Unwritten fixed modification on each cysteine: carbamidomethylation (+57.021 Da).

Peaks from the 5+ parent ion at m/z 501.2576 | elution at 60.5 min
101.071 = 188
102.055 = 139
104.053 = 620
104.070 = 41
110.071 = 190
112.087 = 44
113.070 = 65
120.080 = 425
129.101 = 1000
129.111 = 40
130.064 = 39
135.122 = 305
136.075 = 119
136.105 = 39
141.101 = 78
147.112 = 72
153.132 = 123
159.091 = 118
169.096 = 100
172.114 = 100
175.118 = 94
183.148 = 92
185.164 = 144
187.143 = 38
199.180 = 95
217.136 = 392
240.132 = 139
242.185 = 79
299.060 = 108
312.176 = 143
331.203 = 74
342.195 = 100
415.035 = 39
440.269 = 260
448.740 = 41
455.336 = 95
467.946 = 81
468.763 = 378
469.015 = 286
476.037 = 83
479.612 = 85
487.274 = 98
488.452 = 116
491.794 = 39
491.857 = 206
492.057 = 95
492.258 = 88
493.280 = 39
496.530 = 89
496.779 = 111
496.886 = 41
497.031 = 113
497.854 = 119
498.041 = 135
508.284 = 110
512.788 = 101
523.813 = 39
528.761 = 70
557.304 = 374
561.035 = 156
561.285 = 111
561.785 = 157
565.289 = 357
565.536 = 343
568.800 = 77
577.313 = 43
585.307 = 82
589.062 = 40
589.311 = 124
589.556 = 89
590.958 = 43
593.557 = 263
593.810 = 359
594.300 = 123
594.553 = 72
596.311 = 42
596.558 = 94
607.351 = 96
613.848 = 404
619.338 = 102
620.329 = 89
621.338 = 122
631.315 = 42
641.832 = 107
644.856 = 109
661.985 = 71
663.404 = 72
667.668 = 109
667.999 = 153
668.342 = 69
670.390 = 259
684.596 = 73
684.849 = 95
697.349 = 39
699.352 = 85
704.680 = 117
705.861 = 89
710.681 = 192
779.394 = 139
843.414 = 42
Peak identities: 101.071 (imm Q), 102.055 (imm E), 104.053 (imm M), 110.071 (imm H), 112.087 (imm R-17), 120.080 (imm F), 129.101 (y1-18), 129.111 (imm R), 147.112 (y1), 159.091 (imm W), 217.136 (a2), 342.195 (y8(3+)), 440.269 (y3), 468.763 (y7-17(2+)), 497.854 (prec-17(5+)), 512.788 (y8(2+)), 557.304 (int. LKEW), 565.289 (int. RDHR), 568.800 (y9-17(2+)), 577.313 (y9(2+)), 641.832 (y10(2+)), 667.668 (y15(3+)), 667.999 (y15(3+) iso1), 697.349 (y11-17(2+)), 705.861 (y11(2+)), 710.681 (y16(3+)), 779.394 (y12(2+))
Potential peptides:
#1 MLKEWEKFQEEAKNRDHRK, very high, 99%
Calculated mass: 2501.2598 Da; Precursor mass error: -3.2 ppm; Intensity explained: 42%; From protein: Threonine--tRNA ligase 1, cytoplasmic (TARS1, P26639); Protein positions: 307-325; Species: Homo sapiens; Observed mass: 2501.252 Da

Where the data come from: Sample source (organism): Homo sapiens. Proteomic profiling of the brain-metastatic breast cancer cell line 231-BR, looking for biomarkers and therapeutic targets of brain metastasis. The runs appear to be fractions or samples (S1-S4) with replicate injections. The digest was prepared with trypsin. Spectra were acquired by HCD fragmentation.